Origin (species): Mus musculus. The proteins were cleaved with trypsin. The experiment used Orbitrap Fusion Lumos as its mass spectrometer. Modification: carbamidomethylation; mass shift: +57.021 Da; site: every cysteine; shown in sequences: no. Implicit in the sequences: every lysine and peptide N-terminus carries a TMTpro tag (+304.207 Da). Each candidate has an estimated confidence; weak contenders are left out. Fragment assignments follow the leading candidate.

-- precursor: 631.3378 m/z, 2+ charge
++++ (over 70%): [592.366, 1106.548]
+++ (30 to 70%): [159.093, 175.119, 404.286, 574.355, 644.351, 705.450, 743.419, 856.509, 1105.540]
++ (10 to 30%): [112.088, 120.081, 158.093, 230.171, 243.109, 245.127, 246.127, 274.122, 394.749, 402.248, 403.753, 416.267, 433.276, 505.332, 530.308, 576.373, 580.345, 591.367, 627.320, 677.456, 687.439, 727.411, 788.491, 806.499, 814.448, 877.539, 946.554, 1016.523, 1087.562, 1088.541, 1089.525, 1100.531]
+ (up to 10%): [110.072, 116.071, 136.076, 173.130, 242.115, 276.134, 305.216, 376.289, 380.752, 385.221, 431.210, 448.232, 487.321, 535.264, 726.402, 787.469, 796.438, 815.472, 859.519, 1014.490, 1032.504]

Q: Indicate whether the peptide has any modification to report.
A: No, nothing to report.

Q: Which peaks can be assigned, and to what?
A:
175.119	y(1)
448.232	y(3)
535.264	y(4)
433.276	b(2)
580.345	b(3)
727.411	b(4)
814.448	b(5)
1087.562	b(7)
158.093	y(1)-17
245.127	y(2)-17
431.210	y(3)-17
796.438	b(5)-18
112.088	R-17 immonium
120.081	F immonium
159.093	W immonium
305.216	whole tag

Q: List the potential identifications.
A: GAFFSWSR [0.98]
Likely co-fragmented peptide: VTSLTACLVNQNLR (3+), giving y(3) 402.248, b(2) 505.332, y(4) 530.308, b(3) 592.366, y(5) 644.351, b(4) 705.450, y(6) 743.419, b(5) 806.499, y(7) 856.509, b(6) 877.539